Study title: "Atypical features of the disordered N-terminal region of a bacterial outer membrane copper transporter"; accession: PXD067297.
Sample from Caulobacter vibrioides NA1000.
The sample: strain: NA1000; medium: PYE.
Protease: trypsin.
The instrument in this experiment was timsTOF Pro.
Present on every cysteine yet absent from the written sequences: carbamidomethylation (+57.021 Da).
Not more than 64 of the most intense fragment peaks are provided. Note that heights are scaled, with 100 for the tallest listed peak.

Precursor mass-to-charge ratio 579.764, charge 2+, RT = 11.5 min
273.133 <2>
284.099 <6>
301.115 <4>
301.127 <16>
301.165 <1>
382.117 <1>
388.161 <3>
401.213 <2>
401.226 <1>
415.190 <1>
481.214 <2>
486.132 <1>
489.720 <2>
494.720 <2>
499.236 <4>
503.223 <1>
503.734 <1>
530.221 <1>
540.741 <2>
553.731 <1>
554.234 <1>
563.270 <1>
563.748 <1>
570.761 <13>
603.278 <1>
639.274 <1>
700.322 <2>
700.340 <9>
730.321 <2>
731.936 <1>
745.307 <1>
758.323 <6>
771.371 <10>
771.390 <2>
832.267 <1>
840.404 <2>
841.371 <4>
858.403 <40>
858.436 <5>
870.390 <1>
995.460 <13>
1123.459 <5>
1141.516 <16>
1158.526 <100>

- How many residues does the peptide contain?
  Residue count: 10.

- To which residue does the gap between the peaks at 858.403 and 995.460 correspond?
  Difference 137.057, in line with histidine (H) (residue mass 137.059).

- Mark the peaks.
  401.213 is y3 +PER | 700.340 is y6 +NGQ | 771.371 is y7 +A | 858.403 is y8 +S | 995.460 is y9 +H | 301.127 is b2 +YH | 388.161 is b3 +S | 758.323 is b7 | 841.371 is y8-NH3 | 489.720 is y9-NH3²⁺ | 273.133 is a2 | 730.321 is a7 | 570.761 is precursor-H2O²⁺ | 1158.526 is precursor

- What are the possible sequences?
  YHSANGQPER
Posterior probability: 0.99
Other candidates: none in contention